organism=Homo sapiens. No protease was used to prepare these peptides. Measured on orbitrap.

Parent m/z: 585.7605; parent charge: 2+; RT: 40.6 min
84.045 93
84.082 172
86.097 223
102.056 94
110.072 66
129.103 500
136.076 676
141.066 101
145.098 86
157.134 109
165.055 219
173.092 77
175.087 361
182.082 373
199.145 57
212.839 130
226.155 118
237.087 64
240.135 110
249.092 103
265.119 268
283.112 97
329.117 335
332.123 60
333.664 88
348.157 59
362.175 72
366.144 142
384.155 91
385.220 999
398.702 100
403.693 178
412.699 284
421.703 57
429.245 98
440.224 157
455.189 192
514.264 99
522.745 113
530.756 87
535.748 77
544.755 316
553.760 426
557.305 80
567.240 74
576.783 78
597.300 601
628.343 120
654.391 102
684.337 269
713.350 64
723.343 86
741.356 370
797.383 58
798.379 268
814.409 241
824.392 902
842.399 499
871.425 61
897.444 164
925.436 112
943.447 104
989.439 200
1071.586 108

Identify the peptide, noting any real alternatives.
RIDPDSGTM(ox)Y
Reliability: very strong, 99%
Runners-up: none close

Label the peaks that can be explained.
86.10 -> imm(L/I), 136.08 -> imm(Y), 182.08 -> y1, 249.09 -> internal TM(ox), 265.12 -> y2-CH4SO, 329.12 -> y2, 333.66 -> b6-H2O++, 362.18 -> b7-H2O++, 385.22 -> b3, 412.70 -> b8-H2O++, 421.70 -> b8++, 553.76 -> prec-CH4SO++, 597.30 -> b5, 684.34 -> b6, 723.34 -> b7-H2O, 741.36 -> b7, 814.41 -> a8, 824.39 -> b8-H2O, 842.40 -> b8, 925.44 -> b9-CH4SO, 989.44 -> b9

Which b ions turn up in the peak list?
b3, b5, b6, b7, b8 and b9.